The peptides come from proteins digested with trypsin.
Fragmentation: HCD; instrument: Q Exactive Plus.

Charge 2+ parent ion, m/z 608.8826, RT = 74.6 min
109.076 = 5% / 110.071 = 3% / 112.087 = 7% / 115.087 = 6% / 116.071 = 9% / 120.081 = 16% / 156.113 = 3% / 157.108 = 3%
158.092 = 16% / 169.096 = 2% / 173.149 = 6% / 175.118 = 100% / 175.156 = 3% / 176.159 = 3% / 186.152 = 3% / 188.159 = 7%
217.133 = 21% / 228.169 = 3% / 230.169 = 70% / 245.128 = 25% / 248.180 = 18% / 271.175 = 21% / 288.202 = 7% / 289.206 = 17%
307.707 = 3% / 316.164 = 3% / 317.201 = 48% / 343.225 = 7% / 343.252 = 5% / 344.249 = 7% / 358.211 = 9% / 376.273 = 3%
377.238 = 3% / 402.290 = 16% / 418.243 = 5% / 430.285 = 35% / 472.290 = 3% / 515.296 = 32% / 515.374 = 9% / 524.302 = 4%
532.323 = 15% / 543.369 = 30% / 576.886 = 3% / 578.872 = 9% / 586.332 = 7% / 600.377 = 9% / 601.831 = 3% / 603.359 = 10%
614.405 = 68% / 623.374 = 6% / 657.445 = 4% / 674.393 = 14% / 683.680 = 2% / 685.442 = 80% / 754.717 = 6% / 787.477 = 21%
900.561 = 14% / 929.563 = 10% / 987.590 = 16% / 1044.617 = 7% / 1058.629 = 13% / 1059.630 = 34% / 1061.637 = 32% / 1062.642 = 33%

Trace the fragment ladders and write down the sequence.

Given a precursor m/z of 608.8826 and a charge of 2+, the neutral mass equals 1215.751 Da.

y series (read from the C-terminus; start 19.018, water plus a proton):
y1 175.118: +156.100 = R
y2 288.202: +113.084 = L/I
y4 532.323: +244.121 = a gap that may be F + P, or L/I + M (this step gives no order)
y5 603.359: +71.036 = A
y6 674.393: +71.034 = A
y7 787.477: +113.084 = L/I
y8 900.561: +113.084 = L/I
Gap between the last y ion and the whole peptide (MH+): 316.20 = S with the terminal +229.16

b ladder, read from the N-terminal end, beginning with a proton (1.007):
b1 317.201: +316.194 = S with the terminal +229.16
b2 430.285: +113.084 = L/I
b3 543.369: +113.084 = L/I
b4 614.405: +71.036 = A
b5 685.442: +71.037 = A
b7 929.563: +244.121 = a gap that may be F + P, or L/I + M (this step gives no order)
Step from the last b ion to MH+ less water: 269.18 = a gap that may be L/I + R (this step gives no order)

Putting the steps together: (tmt)-SLLAA<gap 244.121>LR. This is not a full sequence. I and L are not distinguished.

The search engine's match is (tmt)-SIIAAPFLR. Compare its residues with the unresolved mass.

The gap of 244.121 is PF, calculated 244.121.
Peptide mass: 1215.754 Da (calculated).

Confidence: 99%
Matched peaks: 175.118 y1+ | 685.442 b5+ | 230.169 intact tag | 614.405 b4+ | 317.201 b1+ | 430.285 b2+ | 515.296 y4-NH3+ | 543.369 b3+ | 245.128 int PF | 787.477 y7+ | 217.133 int PF-CO | 271.175 y2-NH3+ | 289.206 a1+ | 158.092 y1-NH3+ | 402.290 a2+ | 120.081 imm. F | 532.323 y4+ | 674.393 y6+ | 900.561 y8+ | 929.563 b7+ | 603.359 y5+ | 515.374 a3+ | 358.211 int PFL | 288.202 y2+ | 586.332 y5-NH3+ | 112.087 imm. R-NH3 | 418.243 y3-NH3+ | 657.445 a5+ | 157.108 y1-H2O+ | 316.164 int APF | 169.096 int AP